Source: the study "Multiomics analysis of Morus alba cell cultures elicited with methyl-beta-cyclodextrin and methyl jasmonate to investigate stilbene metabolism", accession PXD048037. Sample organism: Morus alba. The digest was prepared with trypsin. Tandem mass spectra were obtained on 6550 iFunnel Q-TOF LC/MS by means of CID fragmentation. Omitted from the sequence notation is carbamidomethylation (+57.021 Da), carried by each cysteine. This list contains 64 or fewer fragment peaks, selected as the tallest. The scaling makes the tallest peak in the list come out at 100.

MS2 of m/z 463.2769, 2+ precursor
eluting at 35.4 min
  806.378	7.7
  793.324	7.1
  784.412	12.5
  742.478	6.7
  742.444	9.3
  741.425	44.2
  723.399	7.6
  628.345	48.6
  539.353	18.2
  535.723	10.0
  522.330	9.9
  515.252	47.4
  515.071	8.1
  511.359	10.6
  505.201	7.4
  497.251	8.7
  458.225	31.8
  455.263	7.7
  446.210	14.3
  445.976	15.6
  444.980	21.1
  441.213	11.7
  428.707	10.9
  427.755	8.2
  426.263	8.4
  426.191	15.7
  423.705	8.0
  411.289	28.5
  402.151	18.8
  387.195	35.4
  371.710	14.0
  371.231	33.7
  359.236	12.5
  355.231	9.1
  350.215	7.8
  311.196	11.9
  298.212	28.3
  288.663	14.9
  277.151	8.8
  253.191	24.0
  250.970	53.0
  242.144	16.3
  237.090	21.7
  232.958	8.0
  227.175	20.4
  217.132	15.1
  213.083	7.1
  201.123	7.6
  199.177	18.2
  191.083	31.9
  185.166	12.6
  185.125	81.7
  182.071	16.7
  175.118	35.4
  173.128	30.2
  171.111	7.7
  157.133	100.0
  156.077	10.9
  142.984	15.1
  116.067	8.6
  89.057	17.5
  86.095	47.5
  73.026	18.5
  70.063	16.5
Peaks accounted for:
175.12,y1
387.20,y3
515.25,y4
628.35,y5
741.43,y6
427.76,y7²⁺
185.13,b2
298.21,b3
411.29,b4
539.35,b5
497.25,y4-H2O
723.40,y6-H2O
522.33,b5-NH3
157.13,a2
511.36,a5
199.18,II-CO internal
227.18,II internal
355.23,ILQ internal
70.06,immonium P
86.10,immonium L/I
Candidate peptides:
* AIILQPDR	firm, 99%
PTMs: none
Molecular formula: C41H72N12O12
Monoisotopic mass: 924.5393 Da
Mass error: -0.0 ppm
Explained intensity: 49%
Protein: pyruvate decarboxylase (L484_012030, W9QRW2)
Position in protein: 347-354